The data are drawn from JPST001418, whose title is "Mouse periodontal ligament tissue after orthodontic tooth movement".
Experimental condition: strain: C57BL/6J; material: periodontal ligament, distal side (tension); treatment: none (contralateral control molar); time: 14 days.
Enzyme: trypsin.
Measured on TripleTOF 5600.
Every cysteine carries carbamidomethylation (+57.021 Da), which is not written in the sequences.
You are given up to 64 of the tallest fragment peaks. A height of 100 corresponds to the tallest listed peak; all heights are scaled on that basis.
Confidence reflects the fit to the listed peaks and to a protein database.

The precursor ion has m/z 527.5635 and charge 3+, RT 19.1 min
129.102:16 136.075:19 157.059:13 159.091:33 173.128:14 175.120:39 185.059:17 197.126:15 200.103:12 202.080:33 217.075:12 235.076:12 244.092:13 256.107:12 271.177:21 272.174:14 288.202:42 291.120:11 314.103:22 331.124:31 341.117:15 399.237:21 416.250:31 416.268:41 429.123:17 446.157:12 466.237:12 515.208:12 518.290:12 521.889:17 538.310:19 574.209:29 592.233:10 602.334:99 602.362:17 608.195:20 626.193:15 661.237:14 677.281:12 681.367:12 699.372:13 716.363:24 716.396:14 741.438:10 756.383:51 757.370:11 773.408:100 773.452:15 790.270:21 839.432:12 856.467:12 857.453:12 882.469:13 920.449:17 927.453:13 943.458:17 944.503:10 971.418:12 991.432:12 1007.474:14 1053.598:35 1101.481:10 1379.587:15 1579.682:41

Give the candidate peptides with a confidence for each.
SNEDQSM[Oxidation]GNWQIR (prob. 99%)

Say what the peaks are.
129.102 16 unassigned
136.075 19 unassigned
157.059 13 unassigned
159.091 33 immonium W
173.128 14 unassigned
175.120 39 y1
185.059 17 b2-NH3
197.126 15 unassigned
200.103 12 unassigned
202.080 33 b2
217.075 12 unassigned
235.076 12 internal SM[Oxidation]
244.092 13 internal NE
256.107 12 unassigned
271.177 21 y2-NH3
272.174 14 unassigned
288.202 42 y2
291.120 11 unassigned
314.103 22 b3-NH3
331.124 31 b3
341.117 15 unassigned
399.237 21 y3-NH3
416.250 31 unassigned
416.268 41 y3
429.123 17 b4-NH3
446.157 12 b4
466.237 12 unassigned
515.208 12 unassigned
518.290 12 unassigned
521.889 17 parent-NH3^3+
538.310 19 unassigned
574.209 29 b5
592.233 10 unassigned
602.334 99 y4
602.362 17 unassigned
608.195 20 unassigned
626.193 15 unassigned
661.237 14 b6
677.281 12 unassigned
681.367 12 unassigned
699.372 13 unassigned
716.363 24 unassigned
716.396 14 y5
741.438 10 unassigned
756.383 51 y6-NH3
757.370 11 unassigned
773.408 100 y6
773.452 15 unassigned
790.270 21 b7-H2O
839.432 12 unassigned
856.467 12 unassigned
857.453 12 unassigned
882.469 13 unassigned
920.449 17 y7
927.453 13 unassigned
943.458 17 unassigned
944.503 10 unassigned
971.418 12 unassigned
991.432 12 unassigned
1007.474 14 y8
1053.598 35 unassigned
1101.481 10 unassigned
1379.587 15 y11
1579.682 41 unassigned

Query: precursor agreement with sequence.
Taking 527.5634 as the calculated m/z, the error equals +0.1 ppm.

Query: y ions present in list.
y1, y2, y3, y4, y5, y6, y7, y8 and y11.

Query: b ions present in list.
b2, b3, b4, b5 and b6.

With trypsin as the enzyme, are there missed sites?
The peptide contains none.